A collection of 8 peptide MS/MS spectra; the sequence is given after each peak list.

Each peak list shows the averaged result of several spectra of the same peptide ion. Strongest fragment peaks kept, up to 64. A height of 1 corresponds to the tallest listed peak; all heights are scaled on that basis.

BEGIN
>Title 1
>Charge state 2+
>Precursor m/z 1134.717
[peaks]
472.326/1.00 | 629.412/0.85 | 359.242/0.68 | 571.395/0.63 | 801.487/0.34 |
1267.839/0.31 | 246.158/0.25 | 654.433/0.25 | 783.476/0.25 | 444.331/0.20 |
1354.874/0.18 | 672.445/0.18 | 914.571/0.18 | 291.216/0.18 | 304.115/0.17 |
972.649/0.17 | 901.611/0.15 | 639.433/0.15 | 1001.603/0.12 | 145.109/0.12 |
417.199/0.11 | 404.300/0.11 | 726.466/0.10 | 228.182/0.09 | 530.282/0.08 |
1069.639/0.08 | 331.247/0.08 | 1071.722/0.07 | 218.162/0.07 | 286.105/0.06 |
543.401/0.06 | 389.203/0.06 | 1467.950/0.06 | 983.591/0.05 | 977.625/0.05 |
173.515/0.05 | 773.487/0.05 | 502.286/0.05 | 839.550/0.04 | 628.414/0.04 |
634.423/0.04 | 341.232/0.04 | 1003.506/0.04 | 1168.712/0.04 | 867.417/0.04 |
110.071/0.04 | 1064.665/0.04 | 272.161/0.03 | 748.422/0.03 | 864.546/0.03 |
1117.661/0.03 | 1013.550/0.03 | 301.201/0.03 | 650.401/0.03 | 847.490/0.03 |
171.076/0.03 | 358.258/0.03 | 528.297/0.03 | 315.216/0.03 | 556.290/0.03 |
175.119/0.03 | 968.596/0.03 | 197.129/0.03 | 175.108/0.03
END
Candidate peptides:
  [iTRAQ4plex]-TIIVTELSPVVAK[iTRAQ4plex]PQIK[iTRAQ4plex]	almost certain
PTMs: an iTRAQ 4-plex tag on the N-terminus, an iTRAQ 4-plex tag on K13 and an iTRAQ 4-plex tag on K17
Molecular formula: C97[13C]9H186N23[15N]3O27
Fragment annotation: y1 +K[iTRAQ4plex] (291.22), y2 +I (404.30), y4 +PQ (629.41), y5 +K[iTRAQ4plex] (901.61), y6 +A (972.65), y7 +V (1071.72), y9 +PV (1267.84), y9++ (634.42), y10 +S (1354.87), y11 +L (1467.95), b1 +[iTRAQ4plex]-T (246.16), b2 +I (359.24), b3 +I (472.33), b4 +V (571.40), b5 +T (672.45), b6 +E (801.49), b7 +L (914.57), b8 +S (1001.60), b2-H2O (341.23), b5-H2O (654.43), b6-H2O (783.48), b8-H2O (983.59), a1 (218.16), a2 (331.25), a3 (444.33), a4 (543.40), a6 (773.49), int. PV (197.13), int. PVVAK[iTRAQ4plex] (639.43), tag ion (145.11)

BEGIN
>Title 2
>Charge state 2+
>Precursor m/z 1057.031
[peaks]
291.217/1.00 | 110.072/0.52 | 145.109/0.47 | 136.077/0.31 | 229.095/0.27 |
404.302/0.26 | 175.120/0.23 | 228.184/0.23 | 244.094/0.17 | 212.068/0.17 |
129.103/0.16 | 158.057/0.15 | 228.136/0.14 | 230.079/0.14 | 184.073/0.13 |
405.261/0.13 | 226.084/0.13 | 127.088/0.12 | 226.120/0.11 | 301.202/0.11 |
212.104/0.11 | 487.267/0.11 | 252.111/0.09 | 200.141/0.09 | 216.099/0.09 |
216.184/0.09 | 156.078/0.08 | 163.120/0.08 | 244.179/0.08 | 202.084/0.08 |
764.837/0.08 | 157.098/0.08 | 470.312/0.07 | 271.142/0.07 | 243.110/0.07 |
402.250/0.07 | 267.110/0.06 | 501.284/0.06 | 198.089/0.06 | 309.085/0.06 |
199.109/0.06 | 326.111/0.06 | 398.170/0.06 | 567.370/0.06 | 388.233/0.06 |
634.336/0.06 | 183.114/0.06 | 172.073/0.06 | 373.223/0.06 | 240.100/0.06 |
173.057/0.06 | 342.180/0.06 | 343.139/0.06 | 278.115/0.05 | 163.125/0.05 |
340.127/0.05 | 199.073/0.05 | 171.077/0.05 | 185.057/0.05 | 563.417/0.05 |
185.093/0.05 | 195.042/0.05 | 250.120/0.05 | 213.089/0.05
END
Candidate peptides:
  [iTRAQ4plex]-VENFDNNNINNNYLK[iTRAQ4plex]	almost certain
PTMs: an iTRAQ 4-plex tag on the N-terminus and an iTRAQ 4-plex tag on K15
Molecular formula: C86[13C]6H141N25[15N]2O30
Fragment annotation: y1 +K[iTRAQ4plex] (291.22), y2 +L (404.30), y3 +Y (567.37), b1 +[iTRAQ4plex]-V (244.18), b2 +E (373.22), b3 +N (487.27), b4 +F (634.34), a1 (216.18), int. NNI (342.18), int. NNN (343.14), imm(Y) (136.08), tag ion (145.11)

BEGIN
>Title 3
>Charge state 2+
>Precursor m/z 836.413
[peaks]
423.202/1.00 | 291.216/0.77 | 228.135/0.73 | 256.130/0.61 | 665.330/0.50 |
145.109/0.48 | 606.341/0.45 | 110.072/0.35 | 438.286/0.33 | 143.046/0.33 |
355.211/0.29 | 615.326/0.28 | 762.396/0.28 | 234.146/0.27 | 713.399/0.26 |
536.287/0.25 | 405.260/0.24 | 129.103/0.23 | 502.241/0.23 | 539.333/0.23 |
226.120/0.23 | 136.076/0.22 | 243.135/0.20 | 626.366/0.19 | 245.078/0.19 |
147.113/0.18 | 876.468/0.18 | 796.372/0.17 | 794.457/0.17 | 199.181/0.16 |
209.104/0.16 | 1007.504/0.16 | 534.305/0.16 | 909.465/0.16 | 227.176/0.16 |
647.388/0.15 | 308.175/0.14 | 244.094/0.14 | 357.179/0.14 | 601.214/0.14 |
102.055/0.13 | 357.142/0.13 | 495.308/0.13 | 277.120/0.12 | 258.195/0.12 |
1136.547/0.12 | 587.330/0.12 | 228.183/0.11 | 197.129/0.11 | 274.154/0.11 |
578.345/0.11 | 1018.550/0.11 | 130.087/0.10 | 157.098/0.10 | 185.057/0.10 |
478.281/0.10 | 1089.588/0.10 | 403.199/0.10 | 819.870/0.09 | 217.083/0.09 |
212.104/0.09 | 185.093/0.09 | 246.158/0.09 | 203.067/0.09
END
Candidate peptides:
  [iTRAQ4plex]-YDIEMYSSTFK[iTRAQ4plex]	almost certain
PTMs: an iTRAQ 4-plex tag on the N-terminus and an iTRAQ 4-plex tag on K11
Molecular formula: C71[13C]6H114N14[15N]2O23S
Fragment annotation: y1 +K[iTRAQ4plex] (291.22), y2 +F (438.29), y3 +T (539.33), y4 +S (626.37), y5 +S (713.40), y6 +Y (876.47), y7 +M (1007.50), y8 +E (1136.55), b1 +[iTRAQ4plex]-Y (308.18), b2 +D (423.20), b3 +I (536.29), b4 +E (665.33), b5 +M (796.37), imm(E) (102.06), imm(Y) (136.08), tag ion (145.11)

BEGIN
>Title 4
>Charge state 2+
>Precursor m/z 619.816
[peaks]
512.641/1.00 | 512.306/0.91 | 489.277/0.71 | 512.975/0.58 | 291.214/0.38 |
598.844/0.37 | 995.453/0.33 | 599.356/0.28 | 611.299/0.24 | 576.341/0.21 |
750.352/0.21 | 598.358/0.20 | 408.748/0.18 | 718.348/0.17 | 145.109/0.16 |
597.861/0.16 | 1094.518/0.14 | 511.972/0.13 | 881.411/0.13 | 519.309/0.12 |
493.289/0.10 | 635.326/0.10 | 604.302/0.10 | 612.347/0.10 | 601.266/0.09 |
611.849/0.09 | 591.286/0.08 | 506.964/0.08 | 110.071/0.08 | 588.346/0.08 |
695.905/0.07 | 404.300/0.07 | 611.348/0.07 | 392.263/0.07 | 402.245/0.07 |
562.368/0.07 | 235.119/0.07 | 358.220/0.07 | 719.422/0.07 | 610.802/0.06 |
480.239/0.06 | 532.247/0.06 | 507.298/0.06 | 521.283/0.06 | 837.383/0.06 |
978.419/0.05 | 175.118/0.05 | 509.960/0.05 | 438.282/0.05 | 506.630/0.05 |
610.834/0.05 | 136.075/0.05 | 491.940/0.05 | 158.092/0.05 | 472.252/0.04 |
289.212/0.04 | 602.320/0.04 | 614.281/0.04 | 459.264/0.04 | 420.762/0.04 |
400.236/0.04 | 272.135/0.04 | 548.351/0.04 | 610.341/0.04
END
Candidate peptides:
  [iTRAQ4plex]-VNYNDSINR	almost certain
PTMs: an iTRAQ 4-plex tag on the N-terminus
Molecular formula: C49[13C]3H83N16[15N]O18
Fragment annotation: y1 +R (175.12), y3 +IN (402.25), y4 +S (489.28), y5 +D (604.30), y6 +N (718.35), y7 +Y (881.41), y8 +N (995.45), b2 +[iTRAQ4plex]-VN (358.22), b3 +Y (521.28), b4 +N (635.33), b5 +D (750.35), b6 +S (837.38), y1-NH3 (158.09), y2-NH3 (272.14), y4-NH3 (472.25), y8-NH3 (978.42), a3 (493.29), precursor-NH3++ (611.30), imm(Y) (136.08), tag ion (145.11)

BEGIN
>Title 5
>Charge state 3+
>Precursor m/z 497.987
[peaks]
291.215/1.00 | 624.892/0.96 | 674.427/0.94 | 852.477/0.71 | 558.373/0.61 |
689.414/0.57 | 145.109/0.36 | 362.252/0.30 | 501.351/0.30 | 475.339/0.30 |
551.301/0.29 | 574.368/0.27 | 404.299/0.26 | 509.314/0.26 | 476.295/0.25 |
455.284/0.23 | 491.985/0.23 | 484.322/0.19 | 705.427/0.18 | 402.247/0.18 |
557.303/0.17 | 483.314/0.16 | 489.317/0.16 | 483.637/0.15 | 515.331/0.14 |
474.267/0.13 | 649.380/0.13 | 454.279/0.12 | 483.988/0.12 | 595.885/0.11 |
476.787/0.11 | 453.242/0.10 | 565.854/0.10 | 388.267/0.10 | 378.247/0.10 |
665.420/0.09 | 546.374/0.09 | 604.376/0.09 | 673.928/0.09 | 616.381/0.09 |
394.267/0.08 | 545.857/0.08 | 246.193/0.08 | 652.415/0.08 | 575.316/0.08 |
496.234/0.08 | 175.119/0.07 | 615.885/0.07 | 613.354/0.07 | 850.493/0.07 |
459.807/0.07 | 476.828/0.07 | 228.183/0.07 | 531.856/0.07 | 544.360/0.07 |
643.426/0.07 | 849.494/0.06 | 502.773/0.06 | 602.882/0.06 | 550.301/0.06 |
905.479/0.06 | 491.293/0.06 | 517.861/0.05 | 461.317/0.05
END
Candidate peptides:
  [iTRAQ4plex]-VTGIK[iTRAQ4plex]TELAK[iTRAQ4plex]	almost certain
PTMs: an iTRAQ 4-plex tag on the N-terminus, an iTRAQ 4-plex tag on K5 and an iTRAQ 4-plex tag on K10
Molecular formula: C59[13C]9H122N15[15N]3O18
Fragment annotation: y1 +K[iTRAQ4plex] (291.22), y2 +A (362.25), y3 +L (475.34), y4 +E (604.38), y5 +T (705.43), y6++ +K[iTRAQ4plex] (489.32), y7++ +I (545.86), y8++ +G (574.37), y9++ +T (624.89), b3 +[iTRAQ4plex]-VTG (402.25), b4 +I (515.33), b5++ +K[iTRAQ4plex] (394.27), b7++ +TE (509.31), b8++ +L (565.85), y9-H2O++ (615.89), y9-NH3++ (616.38), precursor-H2O+++ (491.99), int. TGIK[iTRAQ4plex] (544.36), tag ion (145.11)

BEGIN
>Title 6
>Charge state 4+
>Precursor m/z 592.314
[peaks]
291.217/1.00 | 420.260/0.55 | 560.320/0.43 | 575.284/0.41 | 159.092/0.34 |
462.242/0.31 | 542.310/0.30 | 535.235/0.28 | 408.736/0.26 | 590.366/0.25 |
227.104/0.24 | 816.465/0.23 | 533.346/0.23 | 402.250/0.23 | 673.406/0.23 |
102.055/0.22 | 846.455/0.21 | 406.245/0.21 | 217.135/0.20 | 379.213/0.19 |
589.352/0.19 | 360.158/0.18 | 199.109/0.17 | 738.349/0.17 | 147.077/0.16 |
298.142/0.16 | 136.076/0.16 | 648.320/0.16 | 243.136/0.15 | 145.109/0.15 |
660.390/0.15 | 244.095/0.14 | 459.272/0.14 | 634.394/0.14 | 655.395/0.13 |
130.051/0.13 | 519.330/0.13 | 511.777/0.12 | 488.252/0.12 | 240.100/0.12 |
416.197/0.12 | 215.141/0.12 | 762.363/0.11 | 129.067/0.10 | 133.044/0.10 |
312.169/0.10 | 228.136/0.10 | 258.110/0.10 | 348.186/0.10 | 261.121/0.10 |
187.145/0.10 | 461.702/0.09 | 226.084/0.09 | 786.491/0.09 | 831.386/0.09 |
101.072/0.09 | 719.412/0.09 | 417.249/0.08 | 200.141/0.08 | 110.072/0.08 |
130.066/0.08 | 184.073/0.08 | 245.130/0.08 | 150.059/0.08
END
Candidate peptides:
  [iTRAQ4plex]-VTNTILEQPFDSNETIEK[iTRAQ4plex]	highly likely
PTMs: an iTRAQ 4-plex tag on the N-terminus and an iTRAQ 4-plex tag on K18
Molecular formula: C98[13C]6H168N24[15N]2O36
Fragment annotation: y1 +K[iTRAQ4plex] (291.22), y2 +E (420.26), y3 +I (533.35), y4 +T (634.39), b3 +[iTRAQ4plex]-VTN (459.27), b4 +T (560.32), b5 +I (673.41), b6 +L (786.49), y2-H2O (402.25), b4-H2O (542.31), b5-H2O (655.40), int. PFD (360.16), imm(Q) (101.07), imm(E) (102.06), tag ion (145.11)

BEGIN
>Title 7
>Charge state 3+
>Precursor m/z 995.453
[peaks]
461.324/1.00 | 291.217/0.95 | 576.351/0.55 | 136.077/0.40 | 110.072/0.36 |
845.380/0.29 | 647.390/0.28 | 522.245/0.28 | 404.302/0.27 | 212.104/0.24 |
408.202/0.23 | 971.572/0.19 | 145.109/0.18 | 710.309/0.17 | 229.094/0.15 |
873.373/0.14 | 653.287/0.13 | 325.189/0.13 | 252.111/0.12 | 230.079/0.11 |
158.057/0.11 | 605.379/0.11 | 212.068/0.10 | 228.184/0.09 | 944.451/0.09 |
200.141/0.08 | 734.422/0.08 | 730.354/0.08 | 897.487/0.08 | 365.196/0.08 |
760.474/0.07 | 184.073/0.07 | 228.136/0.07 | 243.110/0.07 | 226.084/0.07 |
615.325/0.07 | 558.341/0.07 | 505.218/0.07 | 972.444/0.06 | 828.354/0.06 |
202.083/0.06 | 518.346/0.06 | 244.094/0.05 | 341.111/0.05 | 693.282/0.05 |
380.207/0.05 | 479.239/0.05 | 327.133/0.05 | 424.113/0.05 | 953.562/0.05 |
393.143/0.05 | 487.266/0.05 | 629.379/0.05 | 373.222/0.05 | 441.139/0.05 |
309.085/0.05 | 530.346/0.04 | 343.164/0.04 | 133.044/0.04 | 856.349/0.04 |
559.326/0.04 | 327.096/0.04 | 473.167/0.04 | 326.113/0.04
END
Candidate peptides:
  [iTRAQ4plex]-VENQDDVNNSC[Carbamidomethyl]YYNDLYESNLK[iTRAQ4plex]	almost certain
PTMs: an iTRAQ 4-plex tag on the N-terminus, carbamidomethylation on C11 and an iTRAQ 4-plex tag on K22
Molecular formula: C121[13C]6H190N32[15N]2O47S
Fragment annotation: y1 +K[iTRAQ4plex] (291.22), y2 +L (404.30), y3 +N (518.35), y4 +S (605.38), y5 +E (734.42), y6 +Y (897.49), b2 +[iTRAQ4plex]-VE (373.22), b3 +N (487.27), b4 +Q (615.33), b5 +D (730.35), b6 +D (845.38), b7 +V (944.45), b6-NH3 (828.35), int. NDL (343.16), int. YND (393.14), int. NQDD (473.17), imm(C(cam)) (133.04), imm(Y) (136.08), tag ion (145.11)

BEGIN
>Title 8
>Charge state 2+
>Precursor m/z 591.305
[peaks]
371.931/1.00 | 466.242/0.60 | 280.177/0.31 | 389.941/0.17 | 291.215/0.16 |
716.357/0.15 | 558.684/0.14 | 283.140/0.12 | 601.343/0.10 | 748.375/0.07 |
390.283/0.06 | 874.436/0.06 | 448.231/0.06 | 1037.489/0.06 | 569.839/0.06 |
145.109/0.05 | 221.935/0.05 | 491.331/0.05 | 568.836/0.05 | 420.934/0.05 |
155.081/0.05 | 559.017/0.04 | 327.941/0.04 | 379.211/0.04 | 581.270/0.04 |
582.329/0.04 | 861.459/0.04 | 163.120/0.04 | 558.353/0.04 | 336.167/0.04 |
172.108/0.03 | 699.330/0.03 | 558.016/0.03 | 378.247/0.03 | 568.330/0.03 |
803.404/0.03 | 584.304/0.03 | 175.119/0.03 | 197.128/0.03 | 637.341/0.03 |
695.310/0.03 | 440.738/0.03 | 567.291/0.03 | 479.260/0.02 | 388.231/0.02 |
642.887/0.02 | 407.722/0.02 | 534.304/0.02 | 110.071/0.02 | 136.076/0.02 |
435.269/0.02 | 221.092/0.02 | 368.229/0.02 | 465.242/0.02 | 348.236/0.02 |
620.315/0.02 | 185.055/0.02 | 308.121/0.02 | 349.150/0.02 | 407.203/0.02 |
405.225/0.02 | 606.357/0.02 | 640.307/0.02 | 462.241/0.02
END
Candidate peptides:
  [iTRAQ4plex]-YASDNVVNR	almost certain
PTMs: an iTRAQ 4-plex tag on the N-terminus
Molecular formula: C47[13C]3H80N15[15N]O17
Fragment annotation: y1 +R (175.12), y3 +VN (388.23), y5 +NV (601.34), y7 +SD (803.40), y8 +A (874.44), b2 +[iTRAQ4plex]-YA (379.21), b3 +S (466.24), b4 +D (581.27), b5 +N (695.31), b3-H2O (448.23), a1 (280.18), imm(Y) (136.08), tag ion (145.11)

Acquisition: The sample material stems from Plasmodium falciparum. Fragmentation = HCD.